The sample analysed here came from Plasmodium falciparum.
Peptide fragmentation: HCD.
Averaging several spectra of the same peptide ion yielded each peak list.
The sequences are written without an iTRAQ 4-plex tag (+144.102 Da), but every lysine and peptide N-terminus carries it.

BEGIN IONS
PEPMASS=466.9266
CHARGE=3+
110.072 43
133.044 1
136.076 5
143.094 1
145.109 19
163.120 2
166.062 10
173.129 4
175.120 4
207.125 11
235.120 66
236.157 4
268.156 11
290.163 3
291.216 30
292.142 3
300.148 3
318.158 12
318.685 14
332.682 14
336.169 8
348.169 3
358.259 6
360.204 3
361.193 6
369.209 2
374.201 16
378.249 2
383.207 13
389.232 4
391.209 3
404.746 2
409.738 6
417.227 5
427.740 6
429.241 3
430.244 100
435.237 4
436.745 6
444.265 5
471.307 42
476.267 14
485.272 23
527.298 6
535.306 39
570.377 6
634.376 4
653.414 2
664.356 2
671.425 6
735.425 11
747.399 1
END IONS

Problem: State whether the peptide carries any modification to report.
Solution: Yes. To be listed: oxidation on M9.

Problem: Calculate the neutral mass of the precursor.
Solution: In daltons, 1397.758, from (m/z − 1.00728) × 3.

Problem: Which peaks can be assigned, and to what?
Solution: b3 = 430.244 | int PH = 235.120 | imm(H) = 110.072 | y3-CH4SO = 471.307 | y3 = 535.306 | y1 = 291.216 | y7^2 = 485.272 | whole tag = 145.109 | b6-H2O^2 = 374.201 | b5^2 = 332.682 | y7-H2O^2 = 476.267 | b6^2 = 383.207 | int PHT-H2O = 318.158 | y3^2 = 268.156 | int PH-CO = 207.125 | y5 = 735.425 | int PHT = 336.169 | y6^2 = 436.745 | b4 = 527.298 | y5-CH4SO = 671.425 | y4-CH4SO = 570.377 | y6-H2O^2 = 427.740 | y3-CH4SO^2 = 236.157 | int PHTV = 435.237 | y4 = 634.376 | y6-CH4SO^2 = 404.746 | b5 = 664.356 | b6-H2O = 747.399

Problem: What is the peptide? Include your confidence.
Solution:
- IGDPHTVPM[Oxidation]K	99%

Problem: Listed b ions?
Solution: b3, b4, b5 and b6.

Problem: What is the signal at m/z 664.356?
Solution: At m/z 664.356 the ion is b5, which denotes the first 5 residues (IGDPH), charge 1+.